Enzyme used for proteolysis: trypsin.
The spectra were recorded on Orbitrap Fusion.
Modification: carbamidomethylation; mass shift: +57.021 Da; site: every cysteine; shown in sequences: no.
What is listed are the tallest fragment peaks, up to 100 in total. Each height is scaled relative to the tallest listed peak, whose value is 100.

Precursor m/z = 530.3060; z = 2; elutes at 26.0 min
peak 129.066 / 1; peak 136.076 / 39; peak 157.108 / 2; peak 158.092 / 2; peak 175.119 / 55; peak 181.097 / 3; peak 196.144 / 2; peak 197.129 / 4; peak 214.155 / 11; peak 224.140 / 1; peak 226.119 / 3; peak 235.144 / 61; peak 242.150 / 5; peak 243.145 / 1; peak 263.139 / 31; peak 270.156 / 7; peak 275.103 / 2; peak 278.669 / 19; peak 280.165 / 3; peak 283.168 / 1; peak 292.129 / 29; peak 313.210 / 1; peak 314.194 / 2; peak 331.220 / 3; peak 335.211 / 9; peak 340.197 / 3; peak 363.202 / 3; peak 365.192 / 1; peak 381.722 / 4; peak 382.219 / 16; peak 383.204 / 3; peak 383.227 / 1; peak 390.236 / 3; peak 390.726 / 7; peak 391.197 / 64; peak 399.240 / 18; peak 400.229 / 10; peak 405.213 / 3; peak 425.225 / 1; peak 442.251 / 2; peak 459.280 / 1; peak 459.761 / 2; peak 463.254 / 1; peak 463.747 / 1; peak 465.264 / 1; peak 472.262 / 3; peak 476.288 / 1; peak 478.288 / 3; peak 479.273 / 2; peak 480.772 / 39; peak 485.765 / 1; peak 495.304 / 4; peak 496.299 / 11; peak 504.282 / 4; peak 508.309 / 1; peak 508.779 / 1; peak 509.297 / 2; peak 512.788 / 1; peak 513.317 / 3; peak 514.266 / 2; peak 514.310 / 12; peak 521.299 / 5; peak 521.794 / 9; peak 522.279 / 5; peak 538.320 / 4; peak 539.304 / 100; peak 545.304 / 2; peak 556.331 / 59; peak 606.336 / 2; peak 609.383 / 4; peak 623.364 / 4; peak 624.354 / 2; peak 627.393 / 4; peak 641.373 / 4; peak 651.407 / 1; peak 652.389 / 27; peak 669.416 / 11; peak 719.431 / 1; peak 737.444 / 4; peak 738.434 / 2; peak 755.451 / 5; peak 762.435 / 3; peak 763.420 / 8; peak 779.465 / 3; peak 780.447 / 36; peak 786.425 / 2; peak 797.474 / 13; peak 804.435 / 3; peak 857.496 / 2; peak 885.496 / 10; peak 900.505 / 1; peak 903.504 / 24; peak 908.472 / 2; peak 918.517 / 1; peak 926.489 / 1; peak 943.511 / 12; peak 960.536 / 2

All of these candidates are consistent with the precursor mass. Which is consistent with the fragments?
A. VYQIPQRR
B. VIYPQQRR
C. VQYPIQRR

A. Matched fragment ions of the b and y series: 15 for A, 6 for B and 9 for C.

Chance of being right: 99%
Identified fragments: 136.08 Imm-Y; 157.11 y1-H2O; 158.09 y1-NH3; 175.12 y1; 214.16 QI-CO internal; 226.12 PQ internal; 235.14 a2; 242.15 QI internal; 263.14 b2; 270.16 y4-NH3++; 278.67 y4++; 292.13 YQ internal; 313.21 y2-H2O; 314.19 y2-NH3; 331.22 y2; 335.21 y5++; 363.20 a3; 382.22 PQR internal; 390.73 y6-NH3++; 391.20 b3; 399.24 y6++; 405.21 YQI internal; 442.25 y3-NH3; 459.28 y3; 472.26 y7-NH3++; 476.29 a4; 480.77 y7++; 495.30 IPQR internal; 504.28 b4; 521.30 precursor-H2O++; 521.79 precursor-NH3++; 538.32 y4-H2O; 539.30 y4-NH3; 556.33 y4; 652.39 y5-NH3; 669.42 y5; 780.45 y6-NH3; 797.47 y6; 857.50 a7; 885.50 b7; 943.51 y7-NH3; 960.54 y7